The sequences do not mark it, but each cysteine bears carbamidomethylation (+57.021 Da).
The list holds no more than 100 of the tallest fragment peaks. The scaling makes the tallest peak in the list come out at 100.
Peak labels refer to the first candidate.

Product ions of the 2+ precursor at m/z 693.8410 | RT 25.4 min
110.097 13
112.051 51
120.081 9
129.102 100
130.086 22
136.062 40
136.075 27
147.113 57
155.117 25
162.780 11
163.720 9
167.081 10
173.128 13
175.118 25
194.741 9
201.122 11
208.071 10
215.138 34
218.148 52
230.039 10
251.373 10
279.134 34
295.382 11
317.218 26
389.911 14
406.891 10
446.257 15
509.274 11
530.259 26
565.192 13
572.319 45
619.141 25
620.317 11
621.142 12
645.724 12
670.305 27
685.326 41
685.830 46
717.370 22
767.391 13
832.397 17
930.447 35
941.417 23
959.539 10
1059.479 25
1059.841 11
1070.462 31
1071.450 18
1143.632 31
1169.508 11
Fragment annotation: 147.113: y1, 218.148: y2, 317.218: y3, 446.257: y4, 717.370: y7, 832.397: y8, 155.117: b1, 670.305: b6, 941.417: b9, 1070.462: b10, 129.102: y1-H2O, 130.086: y1-NH3, 201.122: y2-NH3, 685.326: precursor-NH3(2+), 685.830: precursor-NH3(2+) isotope
Proposed peptide: (+26.02)-KGDEVDGVDEVAK [40%]

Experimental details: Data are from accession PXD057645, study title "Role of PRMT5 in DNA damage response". organism=Homo sapiens. Sample conditions: treatment: untreated. Proteins were proteolysed with trypsin. The fragmentation method was HCD, and the measurements were made on Orbitrap Exploris 240.